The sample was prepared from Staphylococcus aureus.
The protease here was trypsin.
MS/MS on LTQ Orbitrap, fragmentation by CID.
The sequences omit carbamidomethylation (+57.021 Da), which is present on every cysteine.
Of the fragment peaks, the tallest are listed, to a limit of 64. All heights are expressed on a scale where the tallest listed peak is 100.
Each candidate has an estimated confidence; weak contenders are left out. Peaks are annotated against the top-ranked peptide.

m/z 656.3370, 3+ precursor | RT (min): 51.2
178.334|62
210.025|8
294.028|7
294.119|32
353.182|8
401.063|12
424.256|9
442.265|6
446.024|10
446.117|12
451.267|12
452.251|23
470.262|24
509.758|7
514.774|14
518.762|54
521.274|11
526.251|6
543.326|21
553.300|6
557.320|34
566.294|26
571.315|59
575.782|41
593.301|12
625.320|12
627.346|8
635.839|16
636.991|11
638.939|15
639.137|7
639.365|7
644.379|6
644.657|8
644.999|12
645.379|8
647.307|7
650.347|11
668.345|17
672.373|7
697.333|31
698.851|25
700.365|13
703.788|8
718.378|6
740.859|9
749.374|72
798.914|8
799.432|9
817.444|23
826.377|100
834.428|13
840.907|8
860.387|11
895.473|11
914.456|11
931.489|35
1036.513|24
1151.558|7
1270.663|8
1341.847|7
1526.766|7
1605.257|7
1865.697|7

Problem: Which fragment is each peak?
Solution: 451.27 is y3 +YIR; 566.29 is y4 +D; 697.33 is y5 +M; 826.38 is y6 +E; 1036.51 is y8 +PI; 518.76 is y8++; 575.78 is y9++ +N; 625.32 is y10++ +V; 698.85 is y11++ +F; 749.37 is y12++ +T; 798.91 is y13++ +V; 834.43 is y14++ +A; 470.26 is b5; 571.32 is b6 +T; 718.38 is b7 +F; 817.44 is b8 +V; 931.49 is b9 +N; 1270.66 is b12 +PIE; 509.76 is y8-H2O++; 740.86 is y12-NH3++; 353.18 is b4-H2O; 452.25 is b5-H2O; 553.30 is b6-H2O; 700.37 is b7-H2O; 799.43 is b8-H2O; 914.46 is b9-NH3; 442.27 is a5; 424.26 is int(VNPI)

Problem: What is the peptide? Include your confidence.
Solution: EGIAVTFVNPIEMDYIR (99%)

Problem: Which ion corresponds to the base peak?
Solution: For m/z 826.377, the assignment is y6: the last 6 residues (EMDYIR), charge 1+.

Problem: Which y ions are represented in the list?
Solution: y3, y4, y5, y6, y8, y9, y10, y11, y12, y13 and y14.